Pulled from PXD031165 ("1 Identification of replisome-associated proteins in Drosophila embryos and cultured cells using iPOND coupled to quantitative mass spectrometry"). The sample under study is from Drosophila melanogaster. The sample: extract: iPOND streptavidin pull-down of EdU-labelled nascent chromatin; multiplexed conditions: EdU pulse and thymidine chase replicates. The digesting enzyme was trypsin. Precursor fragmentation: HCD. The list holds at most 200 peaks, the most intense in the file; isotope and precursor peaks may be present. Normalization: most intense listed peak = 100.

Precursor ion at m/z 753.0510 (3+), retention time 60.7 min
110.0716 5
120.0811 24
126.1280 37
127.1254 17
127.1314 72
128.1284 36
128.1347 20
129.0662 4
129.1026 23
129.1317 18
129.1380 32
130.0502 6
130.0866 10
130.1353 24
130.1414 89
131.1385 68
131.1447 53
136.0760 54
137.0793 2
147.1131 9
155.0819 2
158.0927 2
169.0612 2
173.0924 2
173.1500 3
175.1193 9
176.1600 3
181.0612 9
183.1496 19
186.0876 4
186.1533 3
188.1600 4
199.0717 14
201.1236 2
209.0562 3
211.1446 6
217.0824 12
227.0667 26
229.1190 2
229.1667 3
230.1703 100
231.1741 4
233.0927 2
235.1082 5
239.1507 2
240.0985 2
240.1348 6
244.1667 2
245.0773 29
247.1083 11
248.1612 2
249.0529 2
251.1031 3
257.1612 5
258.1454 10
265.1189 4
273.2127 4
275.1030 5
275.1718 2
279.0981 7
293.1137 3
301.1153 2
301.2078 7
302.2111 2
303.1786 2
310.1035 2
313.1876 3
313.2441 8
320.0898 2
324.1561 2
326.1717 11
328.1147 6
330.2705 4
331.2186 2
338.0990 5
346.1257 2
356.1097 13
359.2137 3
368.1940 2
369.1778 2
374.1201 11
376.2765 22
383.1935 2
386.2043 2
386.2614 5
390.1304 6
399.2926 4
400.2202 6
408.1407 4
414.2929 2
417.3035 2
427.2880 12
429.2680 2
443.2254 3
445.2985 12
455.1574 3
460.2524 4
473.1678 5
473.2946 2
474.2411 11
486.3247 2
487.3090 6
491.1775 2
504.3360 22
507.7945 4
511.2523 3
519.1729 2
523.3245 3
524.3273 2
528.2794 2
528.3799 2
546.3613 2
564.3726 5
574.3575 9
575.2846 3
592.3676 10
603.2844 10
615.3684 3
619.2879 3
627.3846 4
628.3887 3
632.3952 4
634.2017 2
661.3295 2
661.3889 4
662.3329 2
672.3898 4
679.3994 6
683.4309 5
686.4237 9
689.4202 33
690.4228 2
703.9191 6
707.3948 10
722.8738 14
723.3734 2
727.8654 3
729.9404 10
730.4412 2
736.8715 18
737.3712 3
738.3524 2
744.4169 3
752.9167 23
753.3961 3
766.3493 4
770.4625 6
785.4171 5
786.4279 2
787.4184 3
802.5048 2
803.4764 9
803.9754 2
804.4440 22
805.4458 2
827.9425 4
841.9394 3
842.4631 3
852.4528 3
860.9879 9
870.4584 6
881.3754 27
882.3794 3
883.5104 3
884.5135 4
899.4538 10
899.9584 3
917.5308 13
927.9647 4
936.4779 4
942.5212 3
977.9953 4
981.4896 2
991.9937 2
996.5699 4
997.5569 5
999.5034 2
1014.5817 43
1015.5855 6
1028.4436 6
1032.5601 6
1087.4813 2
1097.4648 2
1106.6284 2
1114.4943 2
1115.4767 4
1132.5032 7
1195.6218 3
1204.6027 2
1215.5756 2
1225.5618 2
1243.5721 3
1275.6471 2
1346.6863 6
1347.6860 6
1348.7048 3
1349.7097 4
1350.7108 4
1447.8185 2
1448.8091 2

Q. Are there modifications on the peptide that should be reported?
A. Yes, list a TMT 6/10/11-plex tag on K8 and a TMT 6/10/11-plex tag on K15.

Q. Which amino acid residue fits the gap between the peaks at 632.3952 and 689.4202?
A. For a gap of 57.0250, the match is glycine (G), with residue mass 57.0215.

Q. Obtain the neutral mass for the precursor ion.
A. It comes to 2256.131 Da, via (m/z − 1.00728) × 3.

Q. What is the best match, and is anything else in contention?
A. EDEYDFSK(tmt)PLDGQQK(tmt) (confidence 99%)

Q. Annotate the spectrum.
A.
- y1, 376.2765
- y2, 504.3360
- y3, 632.3952
- y4, 689.4202
- y5, 804.4440
- y6, 917.5308
- y7, 1014.5817
- y7^2, 507.7945
- y8^2, 686.4237
- y9^2, 729.9404
- y10^2, 803.4764
- y11^2, 860.9879
- y12^2, 942.5212
- b2, 245.0773
- b3, 374.1201
- b8, 1243.5721
- y2-18, 486.3247
- y2-17, 487.3090
- y3-17, 615.3684
- y4-17, 672.3898
- y5-17, 787.4184
- y7-18, 996.5699
- y7-17, 997.5569
- b2-18, 227.0667
- b3-18, 356.1097
- b4-18, 519.1729
- b5-18, 634.2017
- b8-18, 1225.5618
- a2, 217.0824
- a3, 346.1257
- a8, 1215.5756
- internal GQ-28, 158.0927
- internal PL-28, 183.1496
- internal GQ, 186.0876
- internal LD-28, 201.1236
- internal PL, 211.1446
- internal LD, 229.1190
- internal FS, 235.1082
- internal YD-28, 251.1031
- internal EY-28, 265.1189
- internal EY-18, 275.1030
- internal YD, 279.0981
- internal EY, 293.1137
- internal DGQ, 301.1153
- internal PLD, 326.1717
- internal PLDG, 383.1935
- internal DEY-18, 390.1304
- internal DEY, 408.1407
- internal SK(tmt)-28, 417.3035
- internal SK(tmt)-18, 427.2880
- internal SK(tmt), 445.2985
- internal PLDGQ, 511.2523
- internal FSK(tmt)-18, 574.3575
- internal FSK(tmt), 592.3676
- internal K(tmt)PLD, 683.4309
- internal DFSK(tmt), 707.3948
- Imm-F, 120.0811
- Imm-Y, 136.0760
- whole tag, 230.1703
- reporter ion, 126.1280
- reporter ion, 127.1254
- reporter ion, 127.1314
- reporter ion, 128.1284
- reporter ion, 128.1347
- reporter ion, 129.1317
- reporter ion, 129.1380
- reporter ion, 130.1353
- reporter ion, 130.1414
- reporter ion, 131.1385
- reporter ion, 131.1447
- Imm-Y+i, 137.0793
- whole tag+i, 231.1741
- y4+i, 690.4228
- y9^2+i, 730.4412
- y10^2+i, 803.9754
- y5+i, 805.4458
- y7+i, 1015.5855